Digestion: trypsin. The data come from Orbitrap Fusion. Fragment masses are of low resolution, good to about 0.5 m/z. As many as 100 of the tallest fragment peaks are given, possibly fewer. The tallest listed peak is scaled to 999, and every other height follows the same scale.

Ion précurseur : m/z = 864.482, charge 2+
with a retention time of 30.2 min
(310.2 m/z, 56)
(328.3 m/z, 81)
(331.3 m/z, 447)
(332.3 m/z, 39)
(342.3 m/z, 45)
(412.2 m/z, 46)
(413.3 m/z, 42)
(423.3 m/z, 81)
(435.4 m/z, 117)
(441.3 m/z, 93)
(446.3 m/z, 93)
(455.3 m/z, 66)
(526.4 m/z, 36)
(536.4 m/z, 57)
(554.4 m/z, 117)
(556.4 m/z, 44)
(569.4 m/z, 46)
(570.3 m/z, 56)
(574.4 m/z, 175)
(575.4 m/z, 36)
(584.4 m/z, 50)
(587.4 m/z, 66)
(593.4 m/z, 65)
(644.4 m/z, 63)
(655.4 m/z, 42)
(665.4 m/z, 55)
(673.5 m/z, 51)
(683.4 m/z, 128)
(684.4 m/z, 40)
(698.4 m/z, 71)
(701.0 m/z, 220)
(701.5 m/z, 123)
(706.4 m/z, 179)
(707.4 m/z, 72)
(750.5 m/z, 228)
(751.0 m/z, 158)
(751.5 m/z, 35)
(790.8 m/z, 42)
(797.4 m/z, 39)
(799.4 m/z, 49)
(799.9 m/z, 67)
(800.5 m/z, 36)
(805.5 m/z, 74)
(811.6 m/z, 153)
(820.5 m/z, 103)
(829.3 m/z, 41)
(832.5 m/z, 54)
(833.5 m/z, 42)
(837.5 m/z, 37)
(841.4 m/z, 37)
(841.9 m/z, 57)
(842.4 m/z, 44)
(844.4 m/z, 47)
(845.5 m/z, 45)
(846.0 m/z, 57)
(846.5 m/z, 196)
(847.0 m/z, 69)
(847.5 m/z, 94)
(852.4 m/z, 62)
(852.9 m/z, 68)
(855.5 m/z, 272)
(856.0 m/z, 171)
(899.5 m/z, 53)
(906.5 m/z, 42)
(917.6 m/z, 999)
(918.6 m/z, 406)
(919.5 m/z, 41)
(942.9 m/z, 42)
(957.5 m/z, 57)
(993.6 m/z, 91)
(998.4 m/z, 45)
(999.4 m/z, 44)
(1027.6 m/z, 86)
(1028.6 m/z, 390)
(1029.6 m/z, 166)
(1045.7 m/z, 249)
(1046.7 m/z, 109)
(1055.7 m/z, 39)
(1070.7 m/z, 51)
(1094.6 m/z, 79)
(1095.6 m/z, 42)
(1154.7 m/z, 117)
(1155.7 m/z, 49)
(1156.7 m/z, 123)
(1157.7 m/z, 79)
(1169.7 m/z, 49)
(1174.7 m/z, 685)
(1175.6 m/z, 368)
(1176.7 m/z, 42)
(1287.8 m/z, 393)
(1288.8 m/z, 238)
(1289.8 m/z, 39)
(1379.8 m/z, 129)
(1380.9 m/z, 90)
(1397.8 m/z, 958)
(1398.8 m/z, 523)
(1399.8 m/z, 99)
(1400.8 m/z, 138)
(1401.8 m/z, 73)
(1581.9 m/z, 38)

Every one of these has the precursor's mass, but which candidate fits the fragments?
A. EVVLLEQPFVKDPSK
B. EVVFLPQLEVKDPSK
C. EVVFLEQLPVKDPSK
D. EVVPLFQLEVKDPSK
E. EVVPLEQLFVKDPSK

The peptide is EVVLLEQPFVKDPSK (A). b and y ions that find a matching peak: 24 for A, 14 for B, 15 for C, 13 for D and 14 for E.

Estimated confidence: 99%
Fragment ions: {"331.3": "y3", "446.3": "y4", "574.4": "y5", "673.5": "y6", "820.5": "y7", "917.6": "y8", "1045.7": "y9", "1174.7": "y10", "1287.8": "y11", "644.4": "y11++", "1400.8": "y12", "701.0": "y12++", "750.5": "y13++", "328.3": "b3", "441.3": "b4", "554.4": "b5", "683.4": "b6", "811.6": "b7", "1055.7": "b9", "1154.7": "b10", "1397.8": "b12", "556.4": "y5-H2O", "899.5": "y8-H2O", "1028.6": "y9-NH3", "1156.7": "y10-H2O", "310.2": "b3-H2O", "423.3": "b4-H2O", "536.4": "b5-H2O", "665.4": "b6-H2O", "1379.8": "b12-H2O", "526.4": "a5", "1027.6": "y9-H2O or a9", "855.5": "prec-H2O++", "575.4": "y5 13C", "684.4": "b6 13C", "918.6": "y8 13C", "1029.6": "y9-NH3 13C", "1046.7": "y9 13C", "1155.7": "b10 13C", "1175.6": "y10 13C", "1288.8": "y11 13C", "1380.9": "b12-H2O 13C", "1398.8": "b12 13C", "1401.8": "y12 13C"}